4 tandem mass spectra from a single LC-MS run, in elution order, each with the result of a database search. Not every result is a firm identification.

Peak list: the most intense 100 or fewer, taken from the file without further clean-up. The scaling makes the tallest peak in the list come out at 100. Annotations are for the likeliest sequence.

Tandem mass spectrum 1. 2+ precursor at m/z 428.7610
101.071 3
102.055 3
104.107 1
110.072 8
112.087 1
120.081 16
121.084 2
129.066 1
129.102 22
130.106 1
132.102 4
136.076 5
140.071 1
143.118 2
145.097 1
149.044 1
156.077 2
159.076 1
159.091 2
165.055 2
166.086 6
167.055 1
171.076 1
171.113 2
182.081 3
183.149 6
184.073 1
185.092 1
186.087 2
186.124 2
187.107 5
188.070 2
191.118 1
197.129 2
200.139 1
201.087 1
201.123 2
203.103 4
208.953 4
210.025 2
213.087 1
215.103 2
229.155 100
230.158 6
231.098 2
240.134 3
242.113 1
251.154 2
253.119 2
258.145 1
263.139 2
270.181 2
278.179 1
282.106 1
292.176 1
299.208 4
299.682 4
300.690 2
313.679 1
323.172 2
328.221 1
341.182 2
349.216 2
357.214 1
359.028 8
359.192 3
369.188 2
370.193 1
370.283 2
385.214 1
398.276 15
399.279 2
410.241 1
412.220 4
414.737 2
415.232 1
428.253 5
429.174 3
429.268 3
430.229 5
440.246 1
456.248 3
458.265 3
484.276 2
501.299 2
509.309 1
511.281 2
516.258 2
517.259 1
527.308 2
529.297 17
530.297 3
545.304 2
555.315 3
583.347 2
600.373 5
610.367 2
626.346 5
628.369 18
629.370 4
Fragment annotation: 132.102 [y1 +L], 229.155 [y2 +P], 328.221 [y3 +V], 231.098 [b2 +TE], 359.192 [b3 +K], 529.297 [b5 +AV], 628.369 [b6 +V], 213.087 [b2-H2O], 341.182 [b3-H2O], 412.220 [b4-H2O], 203.103 [a2], 501.299 [a5], 600.373 [a6], 143.118 [int AV-CO], 171.113 [int AV], 197.129 [int VP], 200.139 [int KA], 240.134 [int EK-H2O], 258.145 [int EK], 270.181 [int AVV], 299.208 [int KAV], 398.276 [int KAVV], 428.253 [int EKAV], 102.055 [imm E], 230.158 [y2 isotope], 399.279 [int KAVV isotope], 530.297 [b5 isotope], 629.370 [b6 isotope]
Peptide: TEKAVVPL, 85%
Calculated mass: 855.5066 Da | Precursor mass error: +1.0 ppm | Taxon: Homo sapiens

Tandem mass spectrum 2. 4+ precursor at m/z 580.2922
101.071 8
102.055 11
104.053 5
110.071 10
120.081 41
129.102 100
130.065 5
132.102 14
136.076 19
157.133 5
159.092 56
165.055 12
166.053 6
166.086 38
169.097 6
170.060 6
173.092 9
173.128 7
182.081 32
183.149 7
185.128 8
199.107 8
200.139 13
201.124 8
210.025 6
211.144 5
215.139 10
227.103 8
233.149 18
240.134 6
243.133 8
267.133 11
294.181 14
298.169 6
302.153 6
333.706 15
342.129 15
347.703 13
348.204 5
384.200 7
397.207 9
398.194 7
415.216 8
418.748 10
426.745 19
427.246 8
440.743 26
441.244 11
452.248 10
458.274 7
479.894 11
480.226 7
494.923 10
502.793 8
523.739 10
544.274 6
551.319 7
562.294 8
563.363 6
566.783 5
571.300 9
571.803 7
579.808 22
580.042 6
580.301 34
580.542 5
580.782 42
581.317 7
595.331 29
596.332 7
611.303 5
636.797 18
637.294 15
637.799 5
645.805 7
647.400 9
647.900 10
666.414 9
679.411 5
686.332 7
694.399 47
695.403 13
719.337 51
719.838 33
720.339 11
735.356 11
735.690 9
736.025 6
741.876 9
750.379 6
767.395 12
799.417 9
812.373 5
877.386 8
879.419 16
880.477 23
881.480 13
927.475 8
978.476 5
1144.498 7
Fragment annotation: no ion series assigned
Peptide: not identified

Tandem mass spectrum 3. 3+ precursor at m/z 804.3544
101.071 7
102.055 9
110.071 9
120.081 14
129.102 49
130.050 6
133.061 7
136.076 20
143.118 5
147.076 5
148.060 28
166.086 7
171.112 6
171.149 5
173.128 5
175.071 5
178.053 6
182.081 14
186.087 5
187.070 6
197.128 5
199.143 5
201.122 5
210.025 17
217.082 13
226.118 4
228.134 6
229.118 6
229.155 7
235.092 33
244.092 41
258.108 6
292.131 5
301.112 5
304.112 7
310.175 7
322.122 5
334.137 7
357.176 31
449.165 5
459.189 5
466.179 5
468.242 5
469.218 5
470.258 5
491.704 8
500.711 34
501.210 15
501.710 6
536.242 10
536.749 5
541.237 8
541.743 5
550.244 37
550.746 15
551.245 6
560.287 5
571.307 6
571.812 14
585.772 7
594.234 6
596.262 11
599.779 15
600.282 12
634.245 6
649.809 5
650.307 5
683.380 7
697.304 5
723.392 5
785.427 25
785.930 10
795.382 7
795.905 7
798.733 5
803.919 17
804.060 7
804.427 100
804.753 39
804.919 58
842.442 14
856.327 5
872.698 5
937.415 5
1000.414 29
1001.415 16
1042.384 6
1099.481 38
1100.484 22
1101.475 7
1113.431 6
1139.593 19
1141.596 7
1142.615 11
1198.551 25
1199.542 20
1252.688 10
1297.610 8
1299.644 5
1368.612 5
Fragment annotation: no ion series assigned
Peptide: unknown

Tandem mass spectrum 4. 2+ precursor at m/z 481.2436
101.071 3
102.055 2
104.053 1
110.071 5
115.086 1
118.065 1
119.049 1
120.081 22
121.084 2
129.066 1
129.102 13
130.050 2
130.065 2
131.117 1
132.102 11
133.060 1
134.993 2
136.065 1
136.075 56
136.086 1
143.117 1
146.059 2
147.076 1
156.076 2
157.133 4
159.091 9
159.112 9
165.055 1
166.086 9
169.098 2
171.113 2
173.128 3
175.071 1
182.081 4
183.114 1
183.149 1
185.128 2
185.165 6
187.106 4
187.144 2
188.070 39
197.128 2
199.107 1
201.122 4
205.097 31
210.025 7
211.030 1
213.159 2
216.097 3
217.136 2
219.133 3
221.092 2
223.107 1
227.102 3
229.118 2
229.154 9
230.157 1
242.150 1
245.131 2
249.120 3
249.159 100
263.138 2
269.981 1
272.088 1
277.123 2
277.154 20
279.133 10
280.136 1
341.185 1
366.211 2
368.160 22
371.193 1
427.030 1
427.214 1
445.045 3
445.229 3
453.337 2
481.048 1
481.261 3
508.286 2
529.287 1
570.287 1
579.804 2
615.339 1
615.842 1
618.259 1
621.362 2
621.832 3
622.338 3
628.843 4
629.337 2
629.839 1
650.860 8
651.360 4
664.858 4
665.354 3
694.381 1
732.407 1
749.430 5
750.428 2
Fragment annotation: no ion series assigned
Peptide: no peptide assigned

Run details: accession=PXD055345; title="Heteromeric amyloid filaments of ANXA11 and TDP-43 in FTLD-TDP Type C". Sample: Homo sapiens. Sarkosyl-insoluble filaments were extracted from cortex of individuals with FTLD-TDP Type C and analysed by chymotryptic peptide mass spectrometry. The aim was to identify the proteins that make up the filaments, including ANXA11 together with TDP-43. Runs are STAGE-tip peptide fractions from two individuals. Sample conditions: material: prefrontal cortex, sarkosyl-insoluble filament extract; clinical group: FTLD-TDP type C; extract: sarkosyl-insoluble, chymotrypsin digest; fraction: 1. The proteins had been digested by chymotrypsin. Which instrument and fragmentation? Q Exactive Plus and HCD.